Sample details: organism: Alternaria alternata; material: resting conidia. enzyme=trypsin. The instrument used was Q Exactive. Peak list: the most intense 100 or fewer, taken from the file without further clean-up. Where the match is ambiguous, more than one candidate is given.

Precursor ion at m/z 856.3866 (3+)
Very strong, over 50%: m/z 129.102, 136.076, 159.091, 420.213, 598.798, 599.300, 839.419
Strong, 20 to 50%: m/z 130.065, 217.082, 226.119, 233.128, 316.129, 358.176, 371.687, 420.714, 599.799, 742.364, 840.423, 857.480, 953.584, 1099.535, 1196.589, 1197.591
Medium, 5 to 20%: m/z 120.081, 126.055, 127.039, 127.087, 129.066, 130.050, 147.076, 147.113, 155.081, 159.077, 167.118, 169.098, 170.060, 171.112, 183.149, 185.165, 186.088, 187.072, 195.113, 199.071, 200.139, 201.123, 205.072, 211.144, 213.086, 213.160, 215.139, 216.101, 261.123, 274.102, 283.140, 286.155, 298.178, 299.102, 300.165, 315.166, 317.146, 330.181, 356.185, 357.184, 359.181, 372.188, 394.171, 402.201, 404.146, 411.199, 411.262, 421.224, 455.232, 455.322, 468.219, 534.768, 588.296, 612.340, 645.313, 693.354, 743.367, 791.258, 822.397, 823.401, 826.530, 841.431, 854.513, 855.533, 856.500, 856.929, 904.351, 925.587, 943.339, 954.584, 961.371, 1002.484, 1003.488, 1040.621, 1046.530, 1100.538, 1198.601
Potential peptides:
1. TGDSGEEDLGPQGQPPYPPGPMGRQ - 99%
Modifications: none
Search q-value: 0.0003
Measured neutral mass: 2566.138 Da
Residues the ladder does not order: T1-G2, S4-L9, P11-Q14, P21-R24
What each peak is: internal GP-CO 127.087; y(1)-H2O 129.066; y(1)-NH3 130.050; imm Y 136.076; y(1) 147.076; internal GP 155.081; b(2) 159.077; internal PP-CO 167.118; internal LG 171.112; internal QG 186.088; internal GE 187.072; internal PP 195.113; internal PQ 226.119; internal PY-CO 233.128; internal PY 261.123; b(3) 274.102; internal GPQ 283.140; y(2)-NH3 286.155; internal PPY 358.176; internal PPY iso1 359.181; y(7)²⁺ 371.687; y(7)²⁺ iso1 372.188; internal PQGQ 411.199; y(8)²⁺ 420.213; y(8)²⁺ iso1 420.714; internal PPYP 455.232; y(5) 588.296; y(11)²⁺ 598.798; y(11)²⁺ iso1 599.300; y(11)²⁺ iso2 599.799; y(6) 645.313; y(7) 742.364; y(7) iso1 743.367; y(8)-NH3 822.397; y(8)-NH3 iso1 823.401; y(8) 839.419; y(8) iso1 840.423; y(8) iso2 841.431; b(9) 904.351; b(10) 961.371; y(9) 1002.484; y(9) iso1 1003.488; y(10) 1099.535; y(10) iso1 1100.538; y(11) 1196.589; y(11) iso1 1197.591; y(11) iso2 1198.601